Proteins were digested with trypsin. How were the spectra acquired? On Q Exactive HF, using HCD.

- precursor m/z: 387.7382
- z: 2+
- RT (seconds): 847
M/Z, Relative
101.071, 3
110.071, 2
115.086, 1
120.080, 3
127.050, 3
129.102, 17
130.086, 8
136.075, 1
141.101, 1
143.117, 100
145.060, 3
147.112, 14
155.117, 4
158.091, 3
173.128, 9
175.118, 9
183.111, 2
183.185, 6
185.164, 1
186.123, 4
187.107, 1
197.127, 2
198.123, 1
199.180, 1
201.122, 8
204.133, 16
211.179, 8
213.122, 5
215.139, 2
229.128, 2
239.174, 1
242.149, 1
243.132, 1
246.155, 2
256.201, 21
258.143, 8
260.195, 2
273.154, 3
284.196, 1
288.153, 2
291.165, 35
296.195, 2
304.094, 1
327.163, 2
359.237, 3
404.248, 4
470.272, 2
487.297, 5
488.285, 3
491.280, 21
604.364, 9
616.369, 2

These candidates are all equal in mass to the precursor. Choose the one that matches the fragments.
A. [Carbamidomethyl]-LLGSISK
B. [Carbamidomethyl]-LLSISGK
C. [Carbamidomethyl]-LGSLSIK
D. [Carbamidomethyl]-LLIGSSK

It's B: [Carbamidomethyl]-LLSISGK.

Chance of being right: 85%
Peaks accounted for:
int. SG-H2O: 127.05
y1-H2O: 129.10
y1-NH3: 130.09
a1: 143.12
int. SG: 145.06
y1: 147.11
int. LS-CO: 173.13
int. LS-H2O: 183.11
y2-H2O: 186.12
y2-NH3: 187.11
int. LS: 201.12
y2: 204.13
a2: 256.20
int. ISG: 258.14
y3-H2O: 273.15
b2: 284.20
int. SIS: 288.15
y3: 291.17
y4: 404.25
y5: 491.28
y6: 604.36